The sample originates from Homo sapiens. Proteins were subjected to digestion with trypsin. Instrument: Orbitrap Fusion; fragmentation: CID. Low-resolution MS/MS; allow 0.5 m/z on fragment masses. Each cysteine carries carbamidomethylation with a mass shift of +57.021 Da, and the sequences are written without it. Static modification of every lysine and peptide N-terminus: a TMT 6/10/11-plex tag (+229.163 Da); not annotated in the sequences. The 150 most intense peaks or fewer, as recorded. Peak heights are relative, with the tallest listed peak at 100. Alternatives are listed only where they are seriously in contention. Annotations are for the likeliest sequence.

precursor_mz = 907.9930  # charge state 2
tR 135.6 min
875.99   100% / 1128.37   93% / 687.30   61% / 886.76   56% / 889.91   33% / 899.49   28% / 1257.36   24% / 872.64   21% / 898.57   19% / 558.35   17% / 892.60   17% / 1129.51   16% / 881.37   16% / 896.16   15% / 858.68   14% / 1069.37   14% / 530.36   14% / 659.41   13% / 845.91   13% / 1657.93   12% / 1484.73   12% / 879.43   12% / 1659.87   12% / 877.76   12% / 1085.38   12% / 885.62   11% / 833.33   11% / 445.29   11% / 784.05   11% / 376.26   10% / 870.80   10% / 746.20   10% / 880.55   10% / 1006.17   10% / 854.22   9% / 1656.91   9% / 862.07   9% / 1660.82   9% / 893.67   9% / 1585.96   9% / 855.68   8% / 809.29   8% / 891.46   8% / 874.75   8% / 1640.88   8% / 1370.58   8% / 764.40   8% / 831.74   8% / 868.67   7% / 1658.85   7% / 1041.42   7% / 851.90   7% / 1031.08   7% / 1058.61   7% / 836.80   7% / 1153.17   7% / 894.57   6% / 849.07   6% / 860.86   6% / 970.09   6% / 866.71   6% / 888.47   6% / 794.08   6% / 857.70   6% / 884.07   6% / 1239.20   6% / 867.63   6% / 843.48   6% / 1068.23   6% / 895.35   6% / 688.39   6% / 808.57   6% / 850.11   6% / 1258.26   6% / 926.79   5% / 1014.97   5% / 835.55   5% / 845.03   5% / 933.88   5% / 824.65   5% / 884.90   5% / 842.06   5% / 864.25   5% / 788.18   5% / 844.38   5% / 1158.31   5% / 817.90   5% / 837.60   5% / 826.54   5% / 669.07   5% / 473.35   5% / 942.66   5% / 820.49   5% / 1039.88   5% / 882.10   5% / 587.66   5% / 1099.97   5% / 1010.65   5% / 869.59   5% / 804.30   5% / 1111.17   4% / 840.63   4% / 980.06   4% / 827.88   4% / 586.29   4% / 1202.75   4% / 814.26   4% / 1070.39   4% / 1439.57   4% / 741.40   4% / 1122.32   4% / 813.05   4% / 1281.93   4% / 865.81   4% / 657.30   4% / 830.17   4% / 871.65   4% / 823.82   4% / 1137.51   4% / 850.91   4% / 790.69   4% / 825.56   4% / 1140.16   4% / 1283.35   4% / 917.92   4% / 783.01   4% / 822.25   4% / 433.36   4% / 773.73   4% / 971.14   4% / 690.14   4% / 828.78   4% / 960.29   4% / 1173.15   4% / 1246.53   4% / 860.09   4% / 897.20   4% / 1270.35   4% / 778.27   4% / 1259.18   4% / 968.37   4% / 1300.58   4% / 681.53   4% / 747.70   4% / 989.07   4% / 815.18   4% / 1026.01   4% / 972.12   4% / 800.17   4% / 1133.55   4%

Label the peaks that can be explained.
y5 586.29
y6 +C 746.20
y9 +PWV 1128.37
y10 +E 1257.36
y11 +I 1370.58
y12 +N 1484.73
b2 +TN 445.29
b3 +I 558.35
b4 +E 687.30
b7 +PWV 1069.37
b9 +CA 1300.58
b12 +NII 1640.88
a3 530.36
a4 659.41
b4 13C 688.39
b7 13C 1070.39
y9 13C 1129.51
y10 13C 1258.26

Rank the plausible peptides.
TNIEPWVCANIIR
Certainty: confident, 99%

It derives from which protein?
S1 RNA-binding domain-containing protein 1 (SRBD1, Q8N5C6), residues 222 to 234.